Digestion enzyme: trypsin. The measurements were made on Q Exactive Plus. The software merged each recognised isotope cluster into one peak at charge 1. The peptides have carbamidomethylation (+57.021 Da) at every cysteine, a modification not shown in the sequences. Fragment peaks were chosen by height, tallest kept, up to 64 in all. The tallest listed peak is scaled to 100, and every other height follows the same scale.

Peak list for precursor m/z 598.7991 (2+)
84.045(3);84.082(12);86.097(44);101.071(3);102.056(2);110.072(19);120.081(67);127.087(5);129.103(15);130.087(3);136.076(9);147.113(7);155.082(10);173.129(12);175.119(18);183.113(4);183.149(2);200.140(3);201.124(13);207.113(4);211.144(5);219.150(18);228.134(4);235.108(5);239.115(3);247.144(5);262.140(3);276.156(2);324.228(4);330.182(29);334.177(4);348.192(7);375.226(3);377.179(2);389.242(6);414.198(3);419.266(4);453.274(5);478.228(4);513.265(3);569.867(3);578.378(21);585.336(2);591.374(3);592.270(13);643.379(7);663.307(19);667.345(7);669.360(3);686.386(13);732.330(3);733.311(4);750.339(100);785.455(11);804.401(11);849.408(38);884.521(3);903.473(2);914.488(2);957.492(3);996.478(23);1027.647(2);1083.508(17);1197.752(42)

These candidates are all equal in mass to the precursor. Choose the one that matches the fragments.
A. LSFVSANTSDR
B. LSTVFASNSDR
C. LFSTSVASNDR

A, i.e. LSFVSANTSDR.

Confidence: 99%
Identified fragments:
86.097,immonium L/I
120.081,immonium F
173.129,a2
175.119,y1
183.113,b2-H2O
201.124,b2
207.113,internal SF-CO
219.150,internal FV-CO
235.108,internal SF
247.144,internal FV
330.182,b3-H2O
334.177,internal SFV
348.192,b3
377.179,y3
478.228,y4
592.270,y5
663.307,y6
732.330,y7-H2O
733.311,y7-NH3
750.339,y7
849.408,y8
996.478,y9
1083.508,y10